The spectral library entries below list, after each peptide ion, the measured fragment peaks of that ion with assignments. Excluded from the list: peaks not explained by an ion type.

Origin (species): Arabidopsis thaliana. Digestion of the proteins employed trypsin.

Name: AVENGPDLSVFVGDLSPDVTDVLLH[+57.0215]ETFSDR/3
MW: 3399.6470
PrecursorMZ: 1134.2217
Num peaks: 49
171.112 30 b2
175.118 31 y1
201.123 9 int LS
213.086 36 int PD
219.148 16 int VF-CO
229.117 11 int VE
247.143 18 int VF
270.108 20 int GPD
286.139 13 int GDL
300.156 10 b3
312.154 10 int PDV
326.171 13 int PDL
334.175 15 int SVF
377.178 13 y3
413.203 15 int PDLS
419.192 18 int FVGD
471.220 12 b5
474.713 9 y7^2
524.247 17 y4
528.231 19 int PDVTD
625.293 46 y5
627.298 11 int PDVTDV
666.279 14 b7-NH3
754.336 49 y6
779.359 12 b8-NH3
794.901 21 y13^2
796.380 11 b8
900.941 85 y15^2
944.456 46 y16^2
948.415 100 y7
964.477 10 b10-H2O
1000.996 32 y17^2
1058.512 16 y18^2
1061.497 64 y8
1087.020 89 y19^2
1136.557 47 y20^2
1174.583 46 y9
1210.087 69 y21^2
1259.619 26 y22^2
1273.649 40 y10
1303.137 36 y23^2
1359.670 10 y24^2
1388.673 22 y11
1465.719 13 y26^2
1489.721 44 y12
1494.228 10 y27^2
1588.789 25 y13
1800.864 78 y15
1887.896 24 y16
Confidence: highly likely, 90%